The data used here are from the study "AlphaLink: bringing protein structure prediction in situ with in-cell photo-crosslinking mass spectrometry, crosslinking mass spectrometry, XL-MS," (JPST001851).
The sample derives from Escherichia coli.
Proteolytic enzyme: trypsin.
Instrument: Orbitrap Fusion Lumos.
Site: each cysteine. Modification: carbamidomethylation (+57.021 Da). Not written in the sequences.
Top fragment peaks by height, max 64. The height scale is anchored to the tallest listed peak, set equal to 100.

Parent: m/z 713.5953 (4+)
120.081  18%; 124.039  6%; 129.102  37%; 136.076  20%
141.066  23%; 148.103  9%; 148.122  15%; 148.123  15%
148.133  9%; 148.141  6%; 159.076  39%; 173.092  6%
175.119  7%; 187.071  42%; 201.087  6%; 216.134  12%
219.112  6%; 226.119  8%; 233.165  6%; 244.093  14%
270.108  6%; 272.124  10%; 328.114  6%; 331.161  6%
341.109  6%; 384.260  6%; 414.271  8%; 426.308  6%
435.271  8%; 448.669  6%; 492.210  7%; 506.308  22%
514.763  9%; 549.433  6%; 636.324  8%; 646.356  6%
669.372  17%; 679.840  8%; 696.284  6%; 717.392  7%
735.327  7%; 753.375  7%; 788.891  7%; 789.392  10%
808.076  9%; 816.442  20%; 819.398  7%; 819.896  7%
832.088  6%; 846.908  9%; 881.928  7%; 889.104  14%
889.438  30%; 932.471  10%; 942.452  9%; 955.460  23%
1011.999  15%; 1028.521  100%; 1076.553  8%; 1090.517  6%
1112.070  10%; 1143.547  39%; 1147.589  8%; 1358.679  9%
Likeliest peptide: GEGDAEAAKLFADAFSKDPDFYAFIR
ID confidence: confident
Could also be: none in contention
Modifications: none
Formula: C131H187N31O41
Monoisotopic mass: 2850.3501 Da
Explained intensity: 68%
Bonds covered: 17 of 25
Protein's organism: Escherichia coli
Neutral mass: 2850.352 Da
Stretches of unproven order: G1-E2, D4-A5, E6-K9, A12-D13, P19-D20, F24-I25
Fragment ions:
m/z 120.081: imm F
m/z 136.076: imm Y
m/z 159.076: a2+
m/z 173.092: int AE-CO
m/z 175.119: y1+
m/z 187.071: b2+
m/z 201.087: int AE
m/z 216.134: int SK
m/z 219.112: int FA
m/z 244.093: b3+
m/z 272.124: int AEA
m/z 328.114: int DPD
m/z 331.161: int SKD
m/z 341.109: b4-H2O+
m/z 384.260: int AAKL
m/z 435.271: y3+
m/z 506.308: y4+
m/z 514.763: y8++
m/z 636.324: y10++
m/z 669.372: y5+
m/z 679.840: y11++
m/z 753.375: y12++
m/z 788.891: y13++
m/z 789.392: y13++ isotope
m/z 808.076: y21+++
m/z 816.442: y6+
m/z 881.928: y15++
m/z 889.104: y24+++
m/z 889.438: y24+++ isotope
m/z 942.452: b10+
m/z 955.460: y16++
m/z 1011.999: y17++
m/z 1028.521: y8+
m/z 1143.547: y9+
m/z 1358.679: y11+